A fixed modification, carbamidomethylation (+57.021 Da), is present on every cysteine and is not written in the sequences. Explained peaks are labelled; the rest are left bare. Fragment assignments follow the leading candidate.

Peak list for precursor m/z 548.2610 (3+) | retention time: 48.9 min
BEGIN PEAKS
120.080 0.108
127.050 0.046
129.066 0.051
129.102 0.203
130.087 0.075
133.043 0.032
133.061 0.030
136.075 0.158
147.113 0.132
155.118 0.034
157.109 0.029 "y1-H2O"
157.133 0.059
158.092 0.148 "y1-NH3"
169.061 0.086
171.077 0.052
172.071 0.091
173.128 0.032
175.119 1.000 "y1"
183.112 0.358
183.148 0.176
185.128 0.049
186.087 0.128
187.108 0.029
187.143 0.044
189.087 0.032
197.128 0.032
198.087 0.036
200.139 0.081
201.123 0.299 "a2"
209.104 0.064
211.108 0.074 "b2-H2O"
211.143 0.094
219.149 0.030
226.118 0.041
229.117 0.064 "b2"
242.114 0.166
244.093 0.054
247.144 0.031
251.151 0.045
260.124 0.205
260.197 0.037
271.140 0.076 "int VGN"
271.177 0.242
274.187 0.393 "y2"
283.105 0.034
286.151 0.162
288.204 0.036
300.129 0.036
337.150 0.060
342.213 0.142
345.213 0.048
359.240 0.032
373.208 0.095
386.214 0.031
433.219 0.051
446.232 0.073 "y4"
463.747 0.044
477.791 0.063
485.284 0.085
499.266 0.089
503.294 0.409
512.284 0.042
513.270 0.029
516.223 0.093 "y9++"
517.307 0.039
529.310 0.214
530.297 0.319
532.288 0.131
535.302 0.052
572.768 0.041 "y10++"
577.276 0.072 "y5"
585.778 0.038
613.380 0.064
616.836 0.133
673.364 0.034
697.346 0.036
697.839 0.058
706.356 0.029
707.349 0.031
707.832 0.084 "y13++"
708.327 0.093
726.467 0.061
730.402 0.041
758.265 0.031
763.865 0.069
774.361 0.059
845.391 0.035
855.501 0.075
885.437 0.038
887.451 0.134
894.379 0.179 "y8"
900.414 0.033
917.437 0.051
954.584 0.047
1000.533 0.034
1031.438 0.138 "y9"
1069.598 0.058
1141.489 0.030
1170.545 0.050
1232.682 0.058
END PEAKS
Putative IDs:
1) EVGNVLHGEMMGDVR (very high)
Mods: none
Calculated mass: 1641.7603 Da
Precursor mass error: +0.5 ppm
Intensity explained: 29%
Bond coverage: 8 of 14
Protein: Complement component c3-1 (C3, F8R8R0)
Position in protein: 1111-1125
Taxon: Dicentrarchus labrax
Likely also present: GQNIYDVELKVNPR, 3+, precursor 548.96. Ions: b2 186.09, b3 300.13, y3 386.21, y4 485.28, y5 613.38, y6 726.47, y7 855.50, y9 1069.60

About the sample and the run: Species of origin: Dicentrarchus labrax. The sample: material: blood serum. Proteolytic enzyme: trypsin. The measurements were made on Orbitrap Exploris 480.